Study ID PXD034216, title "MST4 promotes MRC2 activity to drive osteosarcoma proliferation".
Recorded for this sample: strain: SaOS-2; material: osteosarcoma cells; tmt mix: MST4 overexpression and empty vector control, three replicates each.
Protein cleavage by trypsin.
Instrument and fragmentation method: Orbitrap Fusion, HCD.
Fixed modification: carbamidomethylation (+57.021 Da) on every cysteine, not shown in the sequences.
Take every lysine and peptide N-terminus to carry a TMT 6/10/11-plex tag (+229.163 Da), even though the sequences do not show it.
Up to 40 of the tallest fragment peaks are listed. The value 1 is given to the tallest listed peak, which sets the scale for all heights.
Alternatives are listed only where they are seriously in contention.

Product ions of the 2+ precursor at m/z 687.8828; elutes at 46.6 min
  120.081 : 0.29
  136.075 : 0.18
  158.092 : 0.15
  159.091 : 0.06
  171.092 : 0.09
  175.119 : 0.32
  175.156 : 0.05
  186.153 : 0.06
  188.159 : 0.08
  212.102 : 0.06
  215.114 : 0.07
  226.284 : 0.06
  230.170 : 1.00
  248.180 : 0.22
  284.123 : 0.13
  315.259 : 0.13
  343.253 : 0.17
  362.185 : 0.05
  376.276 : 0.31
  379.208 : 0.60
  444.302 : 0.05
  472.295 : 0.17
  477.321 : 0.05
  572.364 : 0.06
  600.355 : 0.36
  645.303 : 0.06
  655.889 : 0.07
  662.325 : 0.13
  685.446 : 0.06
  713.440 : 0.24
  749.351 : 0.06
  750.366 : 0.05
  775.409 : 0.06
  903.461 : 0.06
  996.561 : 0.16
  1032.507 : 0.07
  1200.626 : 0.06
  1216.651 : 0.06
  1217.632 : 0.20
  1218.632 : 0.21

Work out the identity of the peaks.
175.119: y1; 379.208: y3; 662.325: y6; 775.409: y7; 903.461: y8; 1032.507: y9; 343.253: b1; 472.295: b2; 600.355: b3; 713.440: b4; 996.561: b7; 158.092: y1-NH3; 215.114: y2-NH3; 362.185: y3-NH3; 645.303: y6-NH3; 315.259: a1; 444.302: a2; 572.364: a3; 685.446: a4; 284.123: internal PAD; 120.081: imm F; 230.170: intact tag

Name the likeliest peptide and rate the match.
LQ[+0.9840]QLPADFGR [99%]

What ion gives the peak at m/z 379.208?
The peak at m/z 379.208 is y3: the last 3 residues (FGR), charge 1+.

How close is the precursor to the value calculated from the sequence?
We calculate m/z 687.8826, so the error is +0.3 ppm.

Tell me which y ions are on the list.
y1, y3, y6, y7, y8 and y9.

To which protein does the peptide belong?
Leucine-rich repeat-containing protein 59 (LRRC59, Q96AG4), residues 74 to 83.